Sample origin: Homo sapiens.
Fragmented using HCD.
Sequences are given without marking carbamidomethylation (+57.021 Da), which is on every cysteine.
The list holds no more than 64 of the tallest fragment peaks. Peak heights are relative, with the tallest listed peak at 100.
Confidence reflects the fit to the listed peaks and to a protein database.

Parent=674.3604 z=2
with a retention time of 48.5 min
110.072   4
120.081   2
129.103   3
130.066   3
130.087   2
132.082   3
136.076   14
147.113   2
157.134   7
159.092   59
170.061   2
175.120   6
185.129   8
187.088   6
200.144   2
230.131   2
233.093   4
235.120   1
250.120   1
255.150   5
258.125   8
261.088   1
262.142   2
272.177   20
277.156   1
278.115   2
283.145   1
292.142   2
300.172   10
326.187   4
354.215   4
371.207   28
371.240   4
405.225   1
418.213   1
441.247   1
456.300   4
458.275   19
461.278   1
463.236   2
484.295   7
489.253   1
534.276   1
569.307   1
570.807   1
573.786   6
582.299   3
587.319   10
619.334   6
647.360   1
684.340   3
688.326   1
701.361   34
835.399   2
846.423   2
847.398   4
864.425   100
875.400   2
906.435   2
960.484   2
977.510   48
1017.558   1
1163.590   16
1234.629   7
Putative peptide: LAWLYNESPVR (0.99)
Protein: Plasma alpha-L-fucosidase (FUCA2, Q9BTY2)
Position in protein: 244-254
Peaks accounted for: 175.12 [y1] | 371.24 [y3] | 458.28 [y4] | 587.32 [y5] | 701.36 [y6] | 864.43 [y7] | 977.51 [y8] | 489.25 [y8(2+)] | 1163.59 [y9] | 582.30 [y9(2+)] | 1234.63 [y10] | 185.13 [b2] | 371.21 [b3] | 484.30 [b4] | 647.36 [b5] | 354.22 [y3-17] | 441.25 [y4-17] | 569.31 [y5-18] | 684.34 [y6-17] | 847.40 [y7-17] | 960.48 [y8-17] | 573.79 [y9-17(2+)] | 157.13 [a2] | 456.30 [a4] | 230.13 [internal-AW-28] | 250.12 [internal-YN-28] | 258.13 [internal-AW] | 272.18 [internal-WL-28] | 277.16 [internal-LY] | 278.12 [internal-YN] | 300.17 [internal-WL] | 463.24 [internal-WLY] | 534.28 [internal-AWLY] | 136.08 [imm(Y)] | 159.09 [imm(W)]